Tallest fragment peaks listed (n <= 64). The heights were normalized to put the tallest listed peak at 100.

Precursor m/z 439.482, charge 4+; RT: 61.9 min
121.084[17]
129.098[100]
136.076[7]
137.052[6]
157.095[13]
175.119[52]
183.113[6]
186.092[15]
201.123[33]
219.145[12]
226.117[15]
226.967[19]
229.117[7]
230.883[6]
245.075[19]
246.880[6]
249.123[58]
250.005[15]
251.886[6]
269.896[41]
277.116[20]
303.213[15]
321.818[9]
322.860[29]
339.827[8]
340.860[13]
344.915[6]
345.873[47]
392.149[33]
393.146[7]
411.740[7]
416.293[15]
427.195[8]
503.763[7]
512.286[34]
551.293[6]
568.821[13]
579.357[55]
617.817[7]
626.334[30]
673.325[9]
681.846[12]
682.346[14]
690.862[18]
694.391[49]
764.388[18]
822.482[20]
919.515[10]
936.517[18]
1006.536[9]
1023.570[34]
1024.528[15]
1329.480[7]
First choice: AGVFEDLSNKDYLKR (secure, 99%)
Molecular formula: C78H123N21O25 | Monoisotopic mass: 1753.8999 Da | Cleavages seen: 12 of 14 | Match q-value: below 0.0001 | Protein match: Sugar ABC transporter, sugar-binding protein (rafE, A0A0H2URJ7) | Protein positions: 105-119 | Species: Streptococcus pneumoniae
Explained peaks: 136.076 Y immonium; 157.095 int(GV); 175.119 y1; 183.113 int(LS-H2O); 201.123 int(LS); 229.117 int(DL); 245.075 int(ED); 249.123 int(FE-CO); 277.116 int(FE); 303.213 y2; 411.740 y6²⁺; 416.293 y3; 503.763 y8-NH3²⁺; 512.286 y8²⁺; 568.821 y9²⁺; 579.357 y4; 617.817 y10-NH3²⁺; 626.334 y10²⁺; 681.846 y11-H2O²⁺; 682.346 y11-NH3²⁺; 690.862 y11²⁺; 694.391 y5; 764.388 y12²⁺; 822.482 y6; 919.515 y7-NH3; 936.517 y7; 1006.536 y8-NH3; 1023.570 y8

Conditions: The sample was taken from Streptococcus pneumoniae TIGR4. The sample: strain: TIGR4; material: purified 70S ribosome; genotype: wild type; extract: in-gel trypsin digest, three gel slices. The enzyme used for digestion was trypsin. What were the spectra measured on? Q Exactive HF.